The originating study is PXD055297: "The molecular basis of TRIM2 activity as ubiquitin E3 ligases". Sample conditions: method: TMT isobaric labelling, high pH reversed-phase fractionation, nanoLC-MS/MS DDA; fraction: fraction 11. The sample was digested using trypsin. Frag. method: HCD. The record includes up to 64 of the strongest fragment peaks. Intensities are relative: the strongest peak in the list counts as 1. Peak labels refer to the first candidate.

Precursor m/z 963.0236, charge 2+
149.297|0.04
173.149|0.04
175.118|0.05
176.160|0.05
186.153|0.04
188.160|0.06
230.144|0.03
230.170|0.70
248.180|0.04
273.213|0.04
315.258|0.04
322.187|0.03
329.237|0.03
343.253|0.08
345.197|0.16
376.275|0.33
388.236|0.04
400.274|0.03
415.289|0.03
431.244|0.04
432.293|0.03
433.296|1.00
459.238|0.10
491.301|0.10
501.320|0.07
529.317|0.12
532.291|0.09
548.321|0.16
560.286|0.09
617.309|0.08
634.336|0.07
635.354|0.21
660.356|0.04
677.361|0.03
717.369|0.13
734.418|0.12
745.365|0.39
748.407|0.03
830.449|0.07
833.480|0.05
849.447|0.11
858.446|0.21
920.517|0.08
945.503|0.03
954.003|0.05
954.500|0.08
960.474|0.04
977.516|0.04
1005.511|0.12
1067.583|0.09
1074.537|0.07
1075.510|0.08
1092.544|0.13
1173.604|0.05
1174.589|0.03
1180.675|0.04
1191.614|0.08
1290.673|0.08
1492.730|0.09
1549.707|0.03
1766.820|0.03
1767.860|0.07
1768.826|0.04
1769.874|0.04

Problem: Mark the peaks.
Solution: 376.28 y1; 433.30 y2; 548.32 y3; 635.35 y4; 734.42 y5; 833.48 y6; 920.52 y7; 1067.58 y8; 1180.68 y9; 345.20 b1; 459.24 b2; 560.29 b3; 617.31 b4; 745.37 b5; 858.45 b6; 1005.51 b7; 1092.54 b8; 1191.61 b9; 1290.67 b10; 1492.73 b12; 1074.54 b8-H2O; 1075.51 b8-NH3; 1173.60 b9-H2O; 1174.59 b9-NH3; 431.24 a2; 532.29 a3; 717.37 a5; 830.45 a6; 977.52 a7; 954.00 precursor-H2O++; 954.50 precursor-NH3++; 230.17 tag ion

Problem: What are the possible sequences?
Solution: (tmt)-DNTGQIFSVVSN(deam)GK(tmt) (0.99)